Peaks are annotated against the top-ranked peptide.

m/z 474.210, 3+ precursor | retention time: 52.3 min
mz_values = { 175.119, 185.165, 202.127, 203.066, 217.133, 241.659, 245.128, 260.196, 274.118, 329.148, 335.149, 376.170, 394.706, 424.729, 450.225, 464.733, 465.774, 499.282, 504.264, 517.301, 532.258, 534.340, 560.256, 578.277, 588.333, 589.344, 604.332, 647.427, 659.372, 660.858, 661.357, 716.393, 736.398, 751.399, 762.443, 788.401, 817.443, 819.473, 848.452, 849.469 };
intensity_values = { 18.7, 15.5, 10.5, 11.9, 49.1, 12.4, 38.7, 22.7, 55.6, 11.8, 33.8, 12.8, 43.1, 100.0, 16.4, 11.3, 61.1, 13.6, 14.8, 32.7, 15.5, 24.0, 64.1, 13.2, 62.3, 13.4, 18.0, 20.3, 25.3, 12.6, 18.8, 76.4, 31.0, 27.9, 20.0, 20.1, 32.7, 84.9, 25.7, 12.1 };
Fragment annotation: 560.26 (y9^2), 274.12 (a2), 394.71 (y6^2), 335.15 (y2), 788.40 (y6), 175.12 (y1), 450.23 (y7-H2O^2), 578.28 (y4)
Best candidate: DWSDEPIKDC(+57.02)R, 99%
Share of listed intensity explained: 22%; Cleavages seen: 5 of 10; Neutral mass: 1419.608 Da; Order not fixed by the main ion series: D1-W2, S3-E5, P6-I7, K8-D9
Another precursor seems to contribute: VKPFMTGAAEQIK, 3+, precursor 473.93. Ions: 260.20 (y2), 517.30 (y4), 588.33 (y5), 659.37 (y6), 716.39 (y7), 817.44 (y8)

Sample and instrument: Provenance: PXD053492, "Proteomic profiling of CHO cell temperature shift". Sample origin: Cricetulus griseus. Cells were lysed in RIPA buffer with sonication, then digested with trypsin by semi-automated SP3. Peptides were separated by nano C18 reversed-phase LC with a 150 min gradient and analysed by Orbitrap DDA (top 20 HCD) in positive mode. Conditions of this sample: strain: CHO-K1 (monoclonal antibody producing); material: cells; medium: SFM-II; treatment: 37 °C (no shift). The enzyme used for digestion was trypsin. Spectra from Orbitrap Eclipse, fragmentation method HCD.